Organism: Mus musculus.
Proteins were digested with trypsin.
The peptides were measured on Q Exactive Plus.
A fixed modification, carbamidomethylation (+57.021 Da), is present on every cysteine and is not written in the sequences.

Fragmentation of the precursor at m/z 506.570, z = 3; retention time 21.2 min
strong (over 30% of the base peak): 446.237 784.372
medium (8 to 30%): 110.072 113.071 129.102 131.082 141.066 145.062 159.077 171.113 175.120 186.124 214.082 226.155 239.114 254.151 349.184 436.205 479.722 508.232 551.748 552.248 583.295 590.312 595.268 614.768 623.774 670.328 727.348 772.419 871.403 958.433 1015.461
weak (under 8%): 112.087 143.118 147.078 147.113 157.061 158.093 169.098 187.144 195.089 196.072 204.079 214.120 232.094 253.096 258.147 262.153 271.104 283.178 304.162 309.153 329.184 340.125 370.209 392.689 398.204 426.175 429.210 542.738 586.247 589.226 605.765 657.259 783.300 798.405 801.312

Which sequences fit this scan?
  GTLGSSGSSGGSHPSSR - 0.99

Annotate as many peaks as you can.
- imm. H, 110.072
- imm. R-NH3, 112.087
- a2, 131.082
- b2-H2O, 141.066
- int. LG-CO, 143.118
- int. GS, 145.062
- y1-NH3, 158.093
- b2, 159.077
- int. LG, 171.113
- y1, 175.120
- int. GSS-H2O, 214.082
- int. GSS, 232.094
- b3-H2O, 254.151
- int. LGS, 258.147
- y2, 262.153
- b4, 329.184
- y3, 349.184
- y8 2+, 392.689
- b5-H2O, 398.204
- y4-NH3, 429.210
- y9 2+, 436.205
- y4, 446.237
- y10 2+, 479.722
- y11 2+, 508.232
- y12-H2O 2+, 542.738
- y12 2+, 551.748
- y12 2+ 13C, 552.248
- y5, 583.295
- y13 2+, 595.268
- y14-H2O 2+, 614.768
- y14 2+, 623.774
- y6, 670.328
- y7, 727.348
- y8, 784.372
- y9, 871.403
- y10, 958.433
- y11, 1015.461

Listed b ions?
b2 and b4.

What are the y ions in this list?
y1, y2, y3, y4, y5, y6, y7, y8, y9, y10, y11, y12, y13 and y14.

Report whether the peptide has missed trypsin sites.
There are none.

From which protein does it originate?
Abl interactor 2 (Abi2, A0A087WRS3), residues 184 to 200.